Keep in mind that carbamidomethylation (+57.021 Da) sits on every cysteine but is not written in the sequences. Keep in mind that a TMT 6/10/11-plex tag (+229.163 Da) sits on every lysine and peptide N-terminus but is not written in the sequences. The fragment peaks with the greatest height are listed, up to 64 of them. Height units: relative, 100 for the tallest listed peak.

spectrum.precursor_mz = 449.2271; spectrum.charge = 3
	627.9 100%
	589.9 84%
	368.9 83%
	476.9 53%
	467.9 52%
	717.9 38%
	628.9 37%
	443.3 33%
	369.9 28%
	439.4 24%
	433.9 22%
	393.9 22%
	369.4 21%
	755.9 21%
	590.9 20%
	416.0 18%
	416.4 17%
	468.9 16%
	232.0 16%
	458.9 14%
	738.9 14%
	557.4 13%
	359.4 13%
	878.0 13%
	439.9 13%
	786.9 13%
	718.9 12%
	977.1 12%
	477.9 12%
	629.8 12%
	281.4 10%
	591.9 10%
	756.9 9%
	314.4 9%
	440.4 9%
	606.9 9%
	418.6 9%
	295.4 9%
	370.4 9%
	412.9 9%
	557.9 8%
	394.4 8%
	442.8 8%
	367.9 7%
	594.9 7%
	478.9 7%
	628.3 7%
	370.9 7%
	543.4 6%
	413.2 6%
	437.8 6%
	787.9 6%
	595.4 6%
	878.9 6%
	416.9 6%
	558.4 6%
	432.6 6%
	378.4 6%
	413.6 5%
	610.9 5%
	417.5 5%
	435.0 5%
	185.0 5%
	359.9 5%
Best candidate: CSLQCVHGR, 0.99
PTMs: only the fixed ones
Matched intensity: 61%
Bonds covered: 6 of 8
Measured neutral mass: 1344.659 Da
Residues whose order the peaks leave open: C1-S2, G8-R9
What each peak is: [(627.9, "y5+"), (589.9, "b3+"), (368.9, "y3+"), (476.9, "b2+"), (467.9, "y4+"), (717.9, "b4+"), (443.3, "precursor-H2O+++"), (439.4, "b5++"), (755.9, "y6+"), (590.9, "b3+ isotope"), (468.9, "y4+ isotope"), (232.0, "y2+"), (458.9, "b2-H2O+"), (557.4, "b7++"), (359.4, "b4++"), (878.0, "b5+"), (718.9, "b4+ isotope"), (977.1, "b6+"), (477.9, "b2+ isotope"), (756.9, "y6+ isotope"), (314.4, "y5++"), (878.9, "b5+ isotope"), (378.4, "y6++"), (185.0, "y3++")]

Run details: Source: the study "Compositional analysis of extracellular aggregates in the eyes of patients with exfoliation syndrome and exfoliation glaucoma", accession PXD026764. The material is from Homo sapiens. Sample conditions: material: lens capsule; fraction: 21% acetonitrile elution step. The sample was digested using trypsin. Mass spectrometer: Orbitrap Fusion. Fragmentation method: CID. Expect fragment mass errors of up to 0.5 m/z.